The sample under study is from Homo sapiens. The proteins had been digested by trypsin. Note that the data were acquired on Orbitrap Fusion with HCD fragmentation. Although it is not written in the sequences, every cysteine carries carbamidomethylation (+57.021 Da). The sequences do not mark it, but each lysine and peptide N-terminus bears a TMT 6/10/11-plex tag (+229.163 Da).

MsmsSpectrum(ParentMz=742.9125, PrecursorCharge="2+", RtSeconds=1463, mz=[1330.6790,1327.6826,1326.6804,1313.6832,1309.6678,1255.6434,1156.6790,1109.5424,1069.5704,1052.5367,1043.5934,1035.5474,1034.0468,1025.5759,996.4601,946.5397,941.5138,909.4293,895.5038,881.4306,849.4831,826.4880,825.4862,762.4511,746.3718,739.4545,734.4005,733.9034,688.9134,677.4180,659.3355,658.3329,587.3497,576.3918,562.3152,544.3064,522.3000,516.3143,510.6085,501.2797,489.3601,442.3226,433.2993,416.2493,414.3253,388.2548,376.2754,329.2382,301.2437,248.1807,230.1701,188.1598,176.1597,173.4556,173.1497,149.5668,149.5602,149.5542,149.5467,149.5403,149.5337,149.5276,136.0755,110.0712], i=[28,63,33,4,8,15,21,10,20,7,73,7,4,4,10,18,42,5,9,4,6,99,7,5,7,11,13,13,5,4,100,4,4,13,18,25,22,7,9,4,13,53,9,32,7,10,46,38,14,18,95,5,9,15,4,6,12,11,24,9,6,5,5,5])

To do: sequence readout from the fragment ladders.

The precursor m/z of 742.9125 at charge 2+ translates to a neutral mass of 1483.810 Da.

Stepping through the y ions from the C-terminus, beginning from water plus a proton (19.018):
y1 376.2754: +357.2576 = K(+229.16)
y2 489.3601: +113.0847 = L/I
y3 576.3918: +87.0317 = S
y4 739.4545: +163.0627 = Y
y5 826.4880: +87.0335 = S
y6 941.5138: +115.0258 = a gap consistent with D
y7 1069.5704: +128.0566 = Q
From: last y ion; to: whole peptide (MH+); difference: 415.25 = W with the terminal +229.16

Series: b; read from: N-terminus; start: a proton (1.007):
b1 416.2493: +415.2420 = W with the terminal +229.16
b2 544.3064: +128.0571 = Q
b3 659.3355: +115.0291 = a gap consistent with D
b4 746.3718: +87.0363 = S
b5 909.4293: +163.0575 = Y
b6 996.4601: +87.0308 = S
b7 1109.5424: +113.0823 = L/I
Gap between the last b ion and the whole peptide (MH+, less water): 357.26 = K(+229.16)

Together the steps give WQ[115.0291 Da]SYSLK, with each open stretch written as its mass. Leu and Ile weigh the same, so both are written L.

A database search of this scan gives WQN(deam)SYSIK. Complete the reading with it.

- N(deam): calculated 115.027, observed 115.0291
Its calculated mass is 1483.808 Da, and the precursor gives 1483.810.

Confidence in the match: 0.99
Peaks accounted for: imm Y 136.0755; intact tag 230.1701; y1 376.2754; a1 388.2548; b1 416.2493; y2 489.3601; a2 516.3143; b2 544.3064; y3 576.3918; b3 659.3355; p-H2O++ 733.9034; p-NH3++ 734.4005; y4 739.4545; b4 746.3718; y5 826.4880; a5 881.4306; b5 909.4293; y6 941.5138; b6 996.4601; y7-NH3 1052.5367; y7 1069.5704; b7 1109.5424